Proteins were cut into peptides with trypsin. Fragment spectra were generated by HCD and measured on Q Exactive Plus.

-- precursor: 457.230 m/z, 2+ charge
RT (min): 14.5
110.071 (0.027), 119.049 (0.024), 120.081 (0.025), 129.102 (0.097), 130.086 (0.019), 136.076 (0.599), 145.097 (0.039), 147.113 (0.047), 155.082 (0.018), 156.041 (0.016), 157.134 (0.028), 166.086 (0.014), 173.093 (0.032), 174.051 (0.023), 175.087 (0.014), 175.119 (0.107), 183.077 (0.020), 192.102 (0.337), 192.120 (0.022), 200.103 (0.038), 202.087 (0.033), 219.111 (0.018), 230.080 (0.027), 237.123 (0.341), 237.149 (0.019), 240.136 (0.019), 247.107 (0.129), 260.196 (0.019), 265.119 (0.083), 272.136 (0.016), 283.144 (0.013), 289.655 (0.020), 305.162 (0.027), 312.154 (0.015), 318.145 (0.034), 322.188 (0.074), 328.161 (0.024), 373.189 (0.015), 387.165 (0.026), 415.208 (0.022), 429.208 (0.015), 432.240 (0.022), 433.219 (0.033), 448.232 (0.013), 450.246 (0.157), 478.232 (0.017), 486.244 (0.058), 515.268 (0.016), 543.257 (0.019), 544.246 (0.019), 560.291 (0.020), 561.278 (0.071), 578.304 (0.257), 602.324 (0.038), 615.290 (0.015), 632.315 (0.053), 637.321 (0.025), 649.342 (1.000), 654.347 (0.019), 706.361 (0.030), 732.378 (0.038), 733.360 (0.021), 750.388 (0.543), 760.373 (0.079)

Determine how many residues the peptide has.
Residue count: 7.

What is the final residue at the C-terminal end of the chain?
Arginine, written R.

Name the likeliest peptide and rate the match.
1. YTAQQFR [0.99]

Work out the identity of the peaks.
imm(F) 120.081, imm(Y) 136.076, TA-CO internal 145.097, TA-H2O internal 155.082, TA internal 173.093, y1 175.119, AQ internal 200.103, a2 237.123, b2-H2O 247.107, b2 265.119, y4^2 289.655, y2-NH3 305.162, b3-H2O 318.145, y2 322.188, AQQ internal 328.161, TAQQ internal 429.208, y3-NH3 433.219, y3 450.246, y4-H2O 560.291, y4-NH3 561.278, y4 578.304, y5-NH3 632.315, y5 649.342, y6-H2O 732.378, y6-NH3 733.360, y6 750.388